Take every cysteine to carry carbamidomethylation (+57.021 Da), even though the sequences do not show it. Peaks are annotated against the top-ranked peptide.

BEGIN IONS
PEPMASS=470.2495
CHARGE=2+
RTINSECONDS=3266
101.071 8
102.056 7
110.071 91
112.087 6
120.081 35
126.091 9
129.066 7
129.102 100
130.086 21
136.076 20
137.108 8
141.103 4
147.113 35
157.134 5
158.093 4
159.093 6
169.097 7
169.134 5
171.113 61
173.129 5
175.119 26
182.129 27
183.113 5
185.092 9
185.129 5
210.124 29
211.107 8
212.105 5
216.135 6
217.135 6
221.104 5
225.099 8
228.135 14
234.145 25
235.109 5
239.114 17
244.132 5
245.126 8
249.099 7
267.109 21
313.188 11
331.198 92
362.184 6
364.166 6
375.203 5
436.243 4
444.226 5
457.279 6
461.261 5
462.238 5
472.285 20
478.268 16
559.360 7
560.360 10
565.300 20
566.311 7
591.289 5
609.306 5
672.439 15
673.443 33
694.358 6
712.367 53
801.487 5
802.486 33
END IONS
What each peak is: 120.081 immonium F, 129.102 y1-H2O, 130.086 y1-NH3, 147.113 y1, 210.124 b2-H2O, 211.107 b2-NH3, 216.135 y2-H2O, 228.135 b2, 234.145 y2, 313.188 y3-H2O, 331.198 y3, 375.203 b3, 444.226 b4-H2O, 462.238 b4, 478.268 y4, 565.300 y5, 591.289 b5-H2O, 609.306 b5, 694.358 y6-H2O, 712.367 y6
Sequences that fit:
  (ac)-GKFSFPSK (90%)
Modifications: acetylation on the N-terminus | Calculated monoisotopic mass: 938.4862 Da | Matched intensity: 47% | Measured neutral mass: 938.484 Da

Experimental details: The sample analysed here came from Bombyx mori. Peptides were produced with trypsin as the protease. Note that the data were acquired on Orbitrap Exploris 480 with HCD fragmentation.